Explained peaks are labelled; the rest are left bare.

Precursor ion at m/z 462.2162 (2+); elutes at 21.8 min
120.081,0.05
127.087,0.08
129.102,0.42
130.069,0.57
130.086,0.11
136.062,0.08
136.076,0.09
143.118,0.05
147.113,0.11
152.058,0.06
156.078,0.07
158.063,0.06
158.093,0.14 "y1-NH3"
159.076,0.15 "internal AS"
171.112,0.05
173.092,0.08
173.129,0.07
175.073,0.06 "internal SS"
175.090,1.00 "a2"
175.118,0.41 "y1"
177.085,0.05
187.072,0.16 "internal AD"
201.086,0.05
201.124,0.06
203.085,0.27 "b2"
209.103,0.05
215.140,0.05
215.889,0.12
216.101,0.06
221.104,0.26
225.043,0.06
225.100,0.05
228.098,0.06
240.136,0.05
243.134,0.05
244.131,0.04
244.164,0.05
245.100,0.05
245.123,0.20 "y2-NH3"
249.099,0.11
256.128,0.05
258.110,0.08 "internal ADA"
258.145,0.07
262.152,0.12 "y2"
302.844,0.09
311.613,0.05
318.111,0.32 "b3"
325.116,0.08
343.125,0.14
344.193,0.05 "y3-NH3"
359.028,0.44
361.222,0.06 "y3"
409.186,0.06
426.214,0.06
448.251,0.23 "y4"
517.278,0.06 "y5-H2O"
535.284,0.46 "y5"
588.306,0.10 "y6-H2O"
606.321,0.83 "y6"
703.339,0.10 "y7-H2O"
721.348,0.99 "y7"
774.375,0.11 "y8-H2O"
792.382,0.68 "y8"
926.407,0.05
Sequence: MADASSVSR
Est. probability: 99%
PTMs: none | Bond coverage: 8 of 8 | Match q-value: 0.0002 | Precursor neutral mass: 922.418 Da

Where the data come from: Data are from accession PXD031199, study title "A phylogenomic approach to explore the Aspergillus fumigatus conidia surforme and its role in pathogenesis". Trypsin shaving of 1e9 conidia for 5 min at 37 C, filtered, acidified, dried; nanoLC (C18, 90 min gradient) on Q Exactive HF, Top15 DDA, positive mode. Sample conditions: material: conidial surface peptides (trypsin shaving); medium: potato dextrose agar. Proteins were proteolysed with trypsin. Spectrometer: Q Exactive HF.